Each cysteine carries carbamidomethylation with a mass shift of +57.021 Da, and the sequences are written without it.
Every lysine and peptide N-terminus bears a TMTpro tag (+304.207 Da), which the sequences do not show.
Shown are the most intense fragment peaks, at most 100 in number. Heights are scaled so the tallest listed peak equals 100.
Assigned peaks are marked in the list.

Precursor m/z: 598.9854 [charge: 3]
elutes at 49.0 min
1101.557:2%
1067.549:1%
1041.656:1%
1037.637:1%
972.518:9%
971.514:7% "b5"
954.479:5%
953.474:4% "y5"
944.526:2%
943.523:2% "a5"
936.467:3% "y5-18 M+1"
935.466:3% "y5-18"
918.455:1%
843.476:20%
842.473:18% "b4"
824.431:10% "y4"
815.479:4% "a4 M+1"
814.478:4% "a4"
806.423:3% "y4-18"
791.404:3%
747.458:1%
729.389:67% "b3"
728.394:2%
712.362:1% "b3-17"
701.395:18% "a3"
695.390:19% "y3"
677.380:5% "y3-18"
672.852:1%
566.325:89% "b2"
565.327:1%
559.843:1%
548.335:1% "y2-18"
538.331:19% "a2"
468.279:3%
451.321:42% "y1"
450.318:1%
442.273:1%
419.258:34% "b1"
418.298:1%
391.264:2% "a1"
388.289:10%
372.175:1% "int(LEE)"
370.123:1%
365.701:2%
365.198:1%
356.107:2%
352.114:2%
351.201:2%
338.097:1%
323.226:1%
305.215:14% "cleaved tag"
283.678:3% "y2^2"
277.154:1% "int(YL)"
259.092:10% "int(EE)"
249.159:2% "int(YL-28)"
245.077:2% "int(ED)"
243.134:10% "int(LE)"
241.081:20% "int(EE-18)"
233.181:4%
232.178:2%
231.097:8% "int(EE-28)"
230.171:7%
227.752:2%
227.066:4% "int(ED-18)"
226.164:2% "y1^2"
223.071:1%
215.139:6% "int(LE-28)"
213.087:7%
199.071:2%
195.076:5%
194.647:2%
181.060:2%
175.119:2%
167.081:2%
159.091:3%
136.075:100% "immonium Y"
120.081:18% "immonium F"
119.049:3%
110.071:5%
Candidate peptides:
1. NFYLEEEDK, 0.99
PTMs: only the fixed ones
Elemental formula: C69[13C]14H125N13[15N]4O26
Monoisotopic mass: 1793.9333 Da
Explained intensity: 81%
Protein: Deoxynucleotidyltransferase terminal-interacting protein 2 (DNTTIP2, Q5QJE6)
Protein positions: 502-510

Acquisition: The sample was sourced from Homo sapiens. Experimental condition: material: cells. The sample was digested using trypsin. Which fragmentation method? HCD.